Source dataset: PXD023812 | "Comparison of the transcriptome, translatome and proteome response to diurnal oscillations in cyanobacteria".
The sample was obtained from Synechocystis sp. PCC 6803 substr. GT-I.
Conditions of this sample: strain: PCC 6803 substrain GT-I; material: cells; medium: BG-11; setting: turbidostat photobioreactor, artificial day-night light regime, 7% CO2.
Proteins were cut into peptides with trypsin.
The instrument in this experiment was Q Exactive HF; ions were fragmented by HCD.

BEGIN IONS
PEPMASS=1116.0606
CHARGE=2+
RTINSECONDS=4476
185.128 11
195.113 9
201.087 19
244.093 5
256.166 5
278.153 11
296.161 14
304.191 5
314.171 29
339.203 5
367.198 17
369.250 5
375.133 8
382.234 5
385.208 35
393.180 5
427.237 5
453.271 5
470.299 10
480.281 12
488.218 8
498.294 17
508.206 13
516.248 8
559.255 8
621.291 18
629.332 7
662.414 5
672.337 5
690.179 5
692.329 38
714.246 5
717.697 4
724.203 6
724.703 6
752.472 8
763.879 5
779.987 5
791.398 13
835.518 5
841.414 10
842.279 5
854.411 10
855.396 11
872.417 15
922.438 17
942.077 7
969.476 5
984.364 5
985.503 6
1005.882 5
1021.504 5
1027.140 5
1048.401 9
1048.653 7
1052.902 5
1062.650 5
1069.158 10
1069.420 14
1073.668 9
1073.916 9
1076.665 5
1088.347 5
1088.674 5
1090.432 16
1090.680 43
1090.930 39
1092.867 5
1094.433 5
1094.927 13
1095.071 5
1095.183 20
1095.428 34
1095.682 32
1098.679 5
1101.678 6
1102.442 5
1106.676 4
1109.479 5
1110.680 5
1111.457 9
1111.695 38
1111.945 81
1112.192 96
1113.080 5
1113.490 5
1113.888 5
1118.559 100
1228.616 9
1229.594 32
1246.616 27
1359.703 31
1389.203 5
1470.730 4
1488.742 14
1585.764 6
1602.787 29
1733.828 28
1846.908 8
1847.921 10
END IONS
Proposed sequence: EALALMNEIQPVMVALDDMK
Confidence: 0.99
Modifications: none; Formula: C96H163N23O31S3; Monoisotopic mass: 2230.1047 Da; Share of listed intensity explained: 49%; Protein: Slr1772 protein (slr1772, P72765); Protein positions: 174-193; Organism: Synechocystis sp.
Peak annotations:
1118.559  y10
692.329  y6
385.208  b4
1229.594  y11-NH3
1359.703  y12
1602.787  y14
314.171  b3
1733.828  y15
1246.616  y11
201.087  b2
621.291  y5
922.438  y8
367.198  b4-H2O
498.294  b5
872.417  b8
296.161  b3-H2O
1488.742  y13
791.398  y7
508.206  y4
480.281  b5-H2O
855.396  b8-NH3
185.128  int. AL
278.153  y2
854.411  b8-H2O
470.299  a5
1847.921  y16 iso1
1228.616  y11-H2O
375.133  int. MNE
488.218  int. LMNE
1846.908  y16
629.332  b6
1585.764  y14-NH3
985.503  b9
393.180  y3
256.166  int. ALA
244.093  int. NE
427.237  int. PVMV
339.203  int. IQP
1021.504  y9
369.250  int. ALAL
1470.730  y13-H2O